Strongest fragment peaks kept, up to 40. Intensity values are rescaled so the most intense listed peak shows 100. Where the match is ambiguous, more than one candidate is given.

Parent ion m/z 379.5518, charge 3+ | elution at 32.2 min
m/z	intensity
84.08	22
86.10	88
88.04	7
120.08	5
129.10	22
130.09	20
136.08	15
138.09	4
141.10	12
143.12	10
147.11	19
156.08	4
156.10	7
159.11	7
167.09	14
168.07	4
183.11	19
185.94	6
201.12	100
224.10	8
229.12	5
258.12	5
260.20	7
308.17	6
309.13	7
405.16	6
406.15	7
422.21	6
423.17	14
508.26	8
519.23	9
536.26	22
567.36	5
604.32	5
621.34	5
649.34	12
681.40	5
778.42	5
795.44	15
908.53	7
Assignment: DLLNNH(cam)ILK
Confidence: favoured, 75%
Observed mass: 1135.634 Da
Assigned peaks:
84.08	22	immonium K-NH3
86.10	88	immonium L/I
88.04	7	a1
120.08	5	unassigned
129.10	22	y1-H2O
130.09	20	y1-NH3
136.08	15	unassigned
138.09	4	unassigned
141.10	12	unassigned
143.12	10	unassigned
147.11	19	y1
156.08	4	unassigned
156.10	7	unassigned
159.11	7	unassigned
167.09	14	unassigned
168.07	4	unassigned
183.11	19	unassigned
185.94	6	unassigned
201.12	100	a2
224.10	8	unassigned
229.12	5	b2
258.12	5	unassigned
260.20	7	y2
308.17	6	internal-H(cam)I
309.13	7	internal-NH(cam)
405.16	6	unassigned
406.15	7	unassigned
422.21	6	internal-NH(cam)I
423.17	14	internal-NNH(cam)
508.26	8	unassigned
519.23	9	unassigned
536.26	22	internal-LNNH(cam)
567.36	5	y4
604.32	5	unassigned
621.34	5	unassigned
649.34	12	unassigned
681.40	5	y5
778.42	5	y6-NH3
795.44	15	y6
908.53	7	y7

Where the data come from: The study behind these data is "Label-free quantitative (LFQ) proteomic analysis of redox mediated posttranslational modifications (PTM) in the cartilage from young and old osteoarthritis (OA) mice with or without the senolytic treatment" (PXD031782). organism=Mus musculus. The study asks whether intra-articular senolytic treatment (UBX0101, a p53/MDM2 interaction inhibitor) changes oxidative post-translational modifications (advanced glycation and lipoxidation end products) and protein abundance in knee joint cartilage of young and aged mice with surgically induced osteoarthritis. Young (10 week) and aged (19 month) male mice received anterior cruciate ligament transection and then vehicle or UBX0101 injections, and cartilage proteins were analysed by label-free proteomics. Sample details: strain: C57BL/6; material: knee joint cartilage; health: osteoarthritis (anterior cruciate ligament transection). The protease here was trypsin. The measurements were made on Q Exactive HF.